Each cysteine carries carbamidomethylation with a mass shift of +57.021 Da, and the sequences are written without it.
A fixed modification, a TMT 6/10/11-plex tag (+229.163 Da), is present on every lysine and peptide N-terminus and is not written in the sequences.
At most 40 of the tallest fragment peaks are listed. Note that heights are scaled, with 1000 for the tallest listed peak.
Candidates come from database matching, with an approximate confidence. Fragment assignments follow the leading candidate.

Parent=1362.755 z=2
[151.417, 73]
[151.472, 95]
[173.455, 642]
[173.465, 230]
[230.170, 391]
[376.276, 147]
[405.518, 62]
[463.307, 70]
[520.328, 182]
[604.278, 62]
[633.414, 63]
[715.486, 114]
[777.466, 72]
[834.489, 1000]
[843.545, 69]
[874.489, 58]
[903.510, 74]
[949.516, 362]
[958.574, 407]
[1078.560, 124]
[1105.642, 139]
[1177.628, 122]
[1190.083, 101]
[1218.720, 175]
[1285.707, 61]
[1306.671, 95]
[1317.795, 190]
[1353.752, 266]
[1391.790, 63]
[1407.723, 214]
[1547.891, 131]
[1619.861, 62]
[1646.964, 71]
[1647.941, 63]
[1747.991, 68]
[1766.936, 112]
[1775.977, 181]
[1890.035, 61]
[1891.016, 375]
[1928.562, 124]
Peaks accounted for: y1 (376.276), y2 (463.307), y3 (520.328), y4 (633.414), y6 (777.466), y7 (834.489), y8 (949.516), y9 (1078.560), y10 (1177.628), y11 (1306.671), y12 (1407.723), y14 (1619.861), y15 (1766.936), b2 (715.486), b4 (843.545), b5 (958.574), b6 (1105.642), b7 (1218.720), b8 (1317.795), b10 (1547.891), b11 (1646.964), b13 (1891.016), parent-18^2+ (1353.752), cleaved tag (230.170)
Putative IDs:
1. QKGADFLVTEVEN[Deamidated]GGSLGSK	almost certain, 99%
Monoisotopic mass: 2723.4950 Da; Matched intensity: 71%; Bonds covered: 16 of 19; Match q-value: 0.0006; Protein: Pyruvate kinase PKM (PKM, P14618); Location: 187-206; Species: Homo sapiens

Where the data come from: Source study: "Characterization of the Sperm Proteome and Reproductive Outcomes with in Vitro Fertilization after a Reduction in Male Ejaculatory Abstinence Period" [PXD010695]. Taxon: Homo sapiens. Experimental condition: material: sperm from semen; clinical group: normal. Enzyme: trypsin. Mass spectrometer: Orbitrap Fusion. Fragmentation method: HCD.